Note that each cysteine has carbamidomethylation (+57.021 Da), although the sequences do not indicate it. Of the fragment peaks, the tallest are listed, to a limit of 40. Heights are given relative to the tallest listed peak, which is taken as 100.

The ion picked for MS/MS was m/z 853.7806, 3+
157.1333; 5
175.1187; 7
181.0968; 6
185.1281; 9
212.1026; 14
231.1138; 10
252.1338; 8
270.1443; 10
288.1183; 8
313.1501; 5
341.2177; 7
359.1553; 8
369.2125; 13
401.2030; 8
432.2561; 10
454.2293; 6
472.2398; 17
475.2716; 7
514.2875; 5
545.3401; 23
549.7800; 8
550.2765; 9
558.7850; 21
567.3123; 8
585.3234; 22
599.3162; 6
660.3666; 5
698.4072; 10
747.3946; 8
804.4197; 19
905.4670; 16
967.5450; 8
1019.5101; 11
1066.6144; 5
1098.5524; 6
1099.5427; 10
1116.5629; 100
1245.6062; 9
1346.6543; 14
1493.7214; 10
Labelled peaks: y1 at 175.12 | y4 at 432.26 | y5 at 545.34 | y6 at 660.37 | y7 at 747.39 | y8 at 804.42 | y9 at 905.47 | y10 at 1019.51 | y11 at 1116.56 | y11^2+ at 558.79 | y12 at 1245.61 | y13 at 1346.65 | y14 at 1493.72 | b2 at 185.13 | b5 at 472.24 | b6 at 585.32 | b7 at 698.41 | b10 at 967.55 | b11 at 1066.61 | y11-18 at 1098.55 | y11-17 at 1099.54 | y11-18^2+ at 549.78 | y11-17^2+ at 550.28 | b5-18 at 454.23 | b6-18 at 567.31 | a2 at 157.13 | PN internal at 212.10 | PTA-18 internal at 252.13 | PTA internal at 270.14 | SAE internal at 288.12 | PNT internal at 313.15 | ASAE internal at 359.16 | PTAV internal at 369.21 | SAEI internal at 401.20
Call: IASAEILPTAVFTEPNTGSDLGSLR - secure, 99%
Formula: C112H183N29O39
Calculated monoisotopic mass: 2558.3228 Da
Matched intensity: 92%
Cleavages seen: 17 of 24
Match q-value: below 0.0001
Taxon: Ruegeria pomeroyi
Neutral mass: 2558.320 Da

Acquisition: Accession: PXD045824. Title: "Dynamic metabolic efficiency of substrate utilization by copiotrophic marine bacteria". Organisms in this study: Alteromonas macleodii and Ruegeria pomeroyi DSS-3. Sample details: strain: DSS-3; material: cells; medium: glucose + acetate. Protein digestion was performed with trypsin. Instrument = Orbitrap Fusion.